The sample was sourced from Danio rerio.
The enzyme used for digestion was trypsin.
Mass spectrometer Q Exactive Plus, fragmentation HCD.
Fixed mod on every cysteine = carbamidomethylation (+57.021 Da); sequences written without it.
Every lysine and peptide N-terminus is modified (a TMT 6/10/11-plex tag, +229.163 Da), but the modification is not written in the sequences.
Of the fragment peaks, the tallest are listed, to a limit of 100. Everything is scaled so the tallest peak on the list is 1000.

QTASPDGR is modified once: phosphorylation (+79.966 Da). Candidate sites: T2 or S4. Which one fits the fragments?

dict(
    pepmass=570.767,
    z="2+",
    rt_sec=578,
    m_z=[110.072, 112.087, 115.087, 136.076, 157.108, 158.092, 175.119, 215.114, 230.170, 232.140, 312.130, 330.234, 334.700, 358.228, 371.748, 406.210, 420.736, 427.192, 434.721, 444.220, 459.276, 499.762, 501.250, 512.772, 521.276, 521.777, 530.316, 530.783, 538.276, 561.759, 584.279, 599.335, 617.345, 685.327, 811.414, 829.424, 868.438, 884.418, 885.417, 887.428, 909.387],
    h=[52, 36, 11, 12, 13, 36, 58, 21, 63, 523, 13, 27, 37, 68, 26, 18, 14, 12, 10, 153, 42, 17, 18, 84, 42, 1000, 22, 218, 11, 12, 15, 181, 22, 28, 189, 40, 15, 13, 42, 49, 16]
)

Modification at S4 explains b(2) at 459.276 and b(3) at 530.316; modification at T2 does not. The modification is on S4: QTAS[Phospho]PDGR.

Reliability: 0.99
Explained peaks: 175.119 [y(1)] | 232.140 [y(2)] | 444.220 [y(4)] | 358.228 [b(1)] | 459.276 [b(2)] | 530.316 [b(3)] | 909.387 [b(6)] | 157.108 [y(1)-18] | 158.092 [y(1)-17] | 215.114 [y(2)-17] | 427.192 [y(4)-17] | 584.279 [y(6)-98] | 685.327 [y(7)-98] | 599.335 [b(4)-98] | 811.414 [b(6)-98] | 868.438 [b(7)-98] | 330.234 [a(1)] | 521.777 [precursor-98^2] | 561.759 [precursor-18^2] | 112.087 [Imm-R-17] | 230.170 [whole tag]